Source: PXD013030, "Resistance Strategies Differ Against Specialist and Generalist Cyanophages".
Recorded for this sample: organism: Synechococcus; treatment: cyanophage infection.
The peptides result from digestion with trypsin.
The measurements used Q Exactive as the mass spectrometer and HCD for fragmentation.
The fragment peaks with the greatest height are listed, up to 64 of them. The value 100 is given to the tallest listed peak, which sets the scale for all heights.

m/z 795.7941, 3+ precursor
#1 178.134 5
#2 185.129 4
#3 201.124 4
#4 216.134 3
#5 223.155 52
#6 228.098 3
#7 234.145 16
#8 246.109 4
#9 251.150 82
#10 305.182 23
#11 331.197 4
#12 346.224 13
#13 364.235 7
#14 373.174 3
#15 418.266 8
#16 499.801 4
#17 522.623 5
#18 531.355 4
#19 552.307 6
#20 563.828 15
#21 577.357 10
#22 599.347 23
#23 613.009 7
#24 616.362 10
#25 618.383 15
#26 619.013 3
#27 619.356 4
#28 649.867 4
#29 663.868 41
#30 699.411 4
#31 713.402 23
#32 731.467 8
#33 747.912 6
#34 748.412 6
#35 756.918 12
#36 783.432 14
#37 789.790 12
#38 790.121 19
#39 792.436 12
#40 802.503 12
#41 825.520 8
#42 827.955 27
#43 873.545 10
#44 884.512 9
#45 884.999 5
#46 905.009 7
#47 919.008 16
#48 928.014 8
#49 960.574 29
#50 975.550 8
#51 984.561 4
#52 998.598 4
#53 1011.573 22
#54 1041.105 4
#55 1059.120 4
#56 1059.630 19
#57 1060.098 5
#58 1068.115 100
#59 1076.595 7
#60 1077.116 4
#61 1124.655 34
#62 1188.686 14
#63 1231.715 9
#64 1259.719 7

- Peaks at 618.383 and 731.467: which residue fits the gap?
  They sit 113.084 apart, and that matches leucine or isoleucine (L/I) (residue mass 113.084).

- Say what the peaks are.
  AI internal = 185.129, y4-NH3^2 = 201.124, y2-H2O = 216.134, a2 = 223.155, y2 = 234.145, b2 = 251.150, y3 = 305.182, b3-H2O = 346.224, b3 = 364.235, y4 = 418.266, b9^2 = 499.801, y5 = 531.355, b10^2 = 563.828, b5 = 577.357, b11^2 = 599.347, y6 = 618.383, b12^2 = 663.868, b13^2 = 713.402, y7 = 731.467, b14-H2O^2 = 747.912, b14-NH3^2 = 748.412, b14^2 = 756.918, b15-H2O^2 = 783.432, parent-H2O^3 = 789.790, parent-NH3^3 = 790.121, b15^2 = 792.436, y8 = 802.503, b16^2 = 827.955, y9 = 873.545, y18^2 = 905.009, b18-H2O^2 = 919.008, b18^2 = 928.014, y10 = 960.574, b19-H2O^2 = 975.550, b19^2 = 984.561, b9 = 998.598, y20^2 = 1011.573, b20^2 = 1041.105, y21^2 = 1068.115, y22^2 = 1124.655, y12 = 1188.686, y13 = 1259.719

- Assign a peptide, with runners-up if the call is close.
  HLLGRPPINQAEVSAAISLIASK
Estimated probability: 99%
Could also be: none close

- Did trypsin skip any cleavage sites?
  None.

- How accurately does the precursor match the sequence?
  That is an error of +2.7 ppm, since the calculated m/z is 795.7919.

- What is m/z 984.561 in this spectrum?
  Peak at m/z 984.561, assigned b19^2: the first 19 residues (HLLGRPPINQAEVSAAISL), charge 2+.

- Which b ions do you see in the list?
  b2, b3, b5, b9, b10, b11, b12, b13, b14, b15, b16, b18, b19 and b20.